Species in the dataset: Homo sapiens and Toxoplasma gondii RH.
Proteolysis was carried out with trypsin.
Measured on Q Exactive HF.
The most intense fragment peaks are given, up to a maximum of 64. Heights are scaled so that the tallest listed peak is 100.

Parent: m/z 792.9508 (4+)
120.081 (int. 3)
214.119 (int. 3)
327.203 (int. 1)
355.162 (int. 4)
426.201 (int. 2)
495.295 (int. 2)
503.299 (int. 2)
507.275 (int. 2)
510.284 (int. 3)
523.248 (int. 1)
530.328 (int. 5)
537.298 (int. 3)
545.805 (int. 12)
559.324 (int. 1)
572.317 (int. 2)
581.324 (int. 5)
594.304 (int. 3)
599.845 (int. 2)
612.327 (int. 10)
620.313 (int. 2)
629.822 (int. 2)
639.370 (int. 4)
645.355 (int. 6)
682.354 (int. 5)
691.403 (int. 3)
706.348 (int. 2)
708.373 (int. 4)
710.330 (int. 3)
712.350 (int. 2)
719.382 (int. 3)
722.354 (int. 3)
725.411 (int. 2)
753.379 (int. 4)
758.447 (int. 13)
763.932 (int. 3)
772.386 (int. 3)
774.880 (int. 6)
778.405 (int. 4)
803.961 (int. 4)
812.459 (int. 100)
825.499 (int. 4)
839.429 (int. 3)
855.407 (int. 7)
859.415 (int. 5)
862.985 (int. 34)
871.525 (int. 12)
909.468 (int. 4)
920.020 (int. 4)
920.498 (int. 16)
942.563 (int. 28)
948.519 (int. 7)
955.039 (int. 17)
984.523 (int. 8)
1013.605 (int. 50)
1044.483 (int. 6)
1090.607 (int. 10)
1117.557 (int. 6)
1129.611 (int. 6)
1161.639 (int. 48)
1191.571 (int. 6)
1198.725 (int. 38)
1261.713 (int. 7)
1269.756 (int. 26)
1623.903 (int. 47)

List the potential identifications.
AAALQTVHQLGAVALTPEQAK(+57.02)AALLDEILR
Confidence in the match: fairly confident

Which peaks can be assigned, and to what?
214.119: b3; 327.203: b4; 355.162: internal PEQ; 426.201: internal PEQA; 530.328: y4; 537.298: b11-NH3²⁺; 545.805: b11²⁺; 572.317: b12-H2O²⁺; 581.324: b12²⁺; 645.355: y5; 682.354: internal PEQAK(+57.02)A; 758.447: y6; 763.932: y13²⁺; 812.459: y14²⁺; 862.985: y15²⁺; 871.525: y7; 920.498: b9; 942.563: y8; 955.039: y17²⁺; 1013.605: y9; 1090.607: b11; 1161.639: b12; 1198.725: y10; 1269.756: y11; 1623.903: y14

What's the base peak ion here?
The peak at m/z 812.459 belongs to y14²⁺, i.e. the last 14 residues (PEQAKAALLDEILR), charge 2+.

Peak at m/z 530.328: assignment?
m/z: 530.328 | Ion: y4 | Description: the last 4 residues (EILR), charge 1+

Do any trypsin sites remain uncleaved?
It has none.